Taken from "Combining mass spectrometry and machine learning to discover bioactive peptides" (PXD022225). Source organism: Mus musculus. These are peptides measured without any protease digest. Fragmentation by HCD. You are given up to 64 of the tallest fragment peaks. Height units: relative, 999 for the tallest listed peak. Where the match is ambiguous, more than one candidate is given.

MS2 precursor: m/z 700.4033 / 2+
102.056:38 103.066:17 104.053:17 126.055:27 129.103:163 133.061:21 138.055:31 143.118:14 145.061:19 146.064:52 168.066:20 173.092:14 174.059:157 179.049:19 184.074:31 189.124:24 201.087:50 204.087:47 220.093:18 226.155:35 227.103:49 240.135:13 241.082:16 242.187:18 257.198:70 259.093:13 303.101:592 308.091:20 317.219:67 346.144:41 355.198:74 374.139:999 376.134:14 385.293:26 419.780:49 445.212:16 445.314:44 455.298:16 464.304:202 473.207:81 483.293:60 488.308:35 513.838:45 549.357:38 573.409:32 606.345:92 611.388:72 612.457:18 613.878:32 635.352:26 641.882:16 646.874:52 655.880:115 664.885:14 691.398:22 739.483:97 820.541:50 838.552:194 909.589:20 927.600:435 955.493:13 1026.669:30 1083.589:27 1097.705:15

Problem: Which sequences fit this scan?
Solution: [+42.0106]-MEAVPEKKKKVA
Assignment confidence: confident, 99%

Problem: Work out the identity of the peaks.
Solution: imm(E) at 102.06, imm(M) at 104.05, a1 at 146.06, int. EA-CO at 173.09, b1 at 174.06, y2 at 189.12, int. EA at 201.09, int. PE at 227.10, int. KK at 257.20, b2 at 303.10, y3 at 317.22, a3 at 346.14, int. PEK at 355.20, b3 at 374.14, int. KKK at 385.29, a4 at 445.21, y4 at 445.31, y8-H2O++ at 455.30, y8++ at 464.30, b4 at 473.21, int. PEKK at 483.29, y9++ at 513.84, y10++ at 549.36, y5 at 573.41, b10++ at 606.35, int. PEKKK at 611.39, y11++ at 613.88, b11-H2O++ at 646.87, b11++ at 655.88, precursor-H2O++ at 691.40, int. PEKKKK at 739.48, y8-H2O at 909.59, y8 at 927.60, b8 at 955.49, y9 at 1026.67, b9 at 1083.59, y10 at 1097.71

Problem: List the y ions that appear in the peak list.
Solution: y2, y3, y4, y5, y8, y9, y10 and y11.

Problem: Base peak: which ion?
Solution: For m/z 374.139, the assignment is b3: the first 3 residues (MEA), charge 1+.

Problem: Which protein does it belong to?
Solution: Large ribosomal subunit protein uL30 (Rpl7, P14148), residues 1 to 12.